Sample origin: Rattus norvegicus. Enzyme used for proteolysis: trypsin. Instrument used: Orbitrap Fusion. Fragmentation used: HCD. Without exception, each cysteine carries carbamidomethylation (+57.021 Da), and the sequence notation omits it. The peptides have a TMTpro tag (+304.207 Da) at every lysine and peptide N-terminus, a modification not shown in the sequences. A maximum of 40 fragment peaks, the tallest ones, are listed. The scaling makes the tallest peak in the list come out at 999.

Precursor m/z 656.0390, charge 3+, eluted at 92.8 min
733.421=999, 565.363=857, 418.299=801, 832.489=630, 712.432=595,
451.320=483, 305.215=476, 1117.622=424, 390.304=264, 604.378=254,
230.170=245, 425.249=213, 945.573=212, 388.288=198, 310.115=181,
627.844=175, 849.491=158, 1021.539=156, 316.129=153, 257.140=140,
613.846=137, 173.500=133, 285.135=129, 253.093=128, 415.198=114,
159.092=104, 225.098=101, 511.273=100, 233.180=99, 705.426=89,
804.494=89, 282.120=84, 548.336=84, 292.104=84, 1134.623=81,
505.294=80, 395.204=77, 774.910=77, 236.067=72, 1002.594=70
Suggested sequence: IWEVIGDHFNK (high, 99%)
Mods: only the fixed ones | Elemental formula: C80[13C]14H142N18[15N]4O23 | Theoretical neutral mass: 1965.0969 Da | Bonds covered: 10 of 10 | Neutral mass: 1965.095 Da
What each peak is: b3 733.421 | y2 565.363 | b1 418.299 | b4 832.489 | y3 712.432 | y1 451.320 | intact tag 305.215 | b7 1117.622 | a1 390.304 | b2 604.378 | y4++ 425.249 | b5 945.573 | GDH internal 310.115 | b8++ 627.844 | y4 849.491 | y6 1021.539 | WE internal 316.129 | HF-CO internal 257.140 | HF internal 285.135 | DH internal 253.093 | WEV internal 415.198 | W immonium 159.092 | DH-CO internal 225.098 | y6++ 511.273 | a3 705.426 | a4 804.494 | y2-NH3 548.336 | y7 1134.623 | y10++ 774.910 | b6 1002.594